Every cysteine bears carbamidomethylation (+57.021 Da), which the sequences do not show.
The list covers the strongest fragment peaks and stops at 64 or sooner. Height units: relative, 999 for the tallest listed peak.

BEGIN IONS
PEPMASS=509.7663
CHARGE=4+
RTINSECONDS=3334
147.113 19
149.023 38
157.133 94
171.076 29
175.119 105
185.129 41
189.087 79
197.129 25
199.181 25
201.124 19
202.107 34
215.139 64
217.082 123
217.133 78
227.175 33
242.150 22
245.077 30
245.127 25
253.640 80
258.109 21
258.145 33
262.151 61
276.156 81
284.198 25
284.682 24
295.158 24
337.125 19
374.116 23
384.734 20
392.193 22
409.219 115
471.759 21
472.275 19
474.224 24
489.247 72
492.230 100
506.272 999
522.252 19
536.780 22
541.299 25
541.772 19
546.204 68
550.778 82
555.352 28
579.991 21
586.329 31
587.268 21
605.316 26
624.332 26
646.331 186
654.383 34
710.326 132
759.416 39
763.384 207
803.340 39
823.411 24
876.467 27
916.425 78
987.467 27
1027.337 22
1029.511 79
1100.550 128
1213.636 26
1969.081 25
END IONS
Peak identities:
- 175.119: y1
- 262.151: y2
- 409.219: y3
- 506.272: y4
- 253.640: y4²⁺
- 710.326: y6
- 823.411: y7
- 217.082: b2
- 546.204: b5
- 803.340: b7
- 916.425: b8
- 1029.511: b9
- 1100.550: b10
- 550.778: b10²⁺
- 1213.636: b11
- 245.127: y2-NH3
- 392.193: y3-NH3
- 489.247: y4-NH3
- 646.331: y6-CH4SO
- 759.416: y7-CH4SO
- 541.772: b10-H2O²⁺
- 189.087: a2
- 157.133: int(LA-CO)
- 185.129: int(LA)
- 199.181: int(LL-CO)
- 227.175: int(LL)
- 245.077: int(DE)
- 258.145: int(KE)
- 284.198: int(LLG)
- 374.116: int(DEE)
Best candidate: TDEEAKELLALLGM[Oxidation]PFSR [0.99]
PTMs: oxidation on M14 | Chemical formula: C89H146N22O30S | Monoisotopic mass: 2035.0296 Da | Mass error: +3.2 ppm | Matched intensity: 70% | Protein's organism: Thermoclostridium stercorarium

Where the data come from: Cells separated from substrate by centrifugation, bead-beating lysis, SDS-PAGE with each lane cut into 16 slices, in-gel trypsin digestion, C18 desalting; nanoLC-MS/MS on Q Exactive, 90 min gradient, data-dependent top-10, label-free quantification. Proteins were cut into peptides with trypsin. These are HCD spectra acquired on Q Exactive.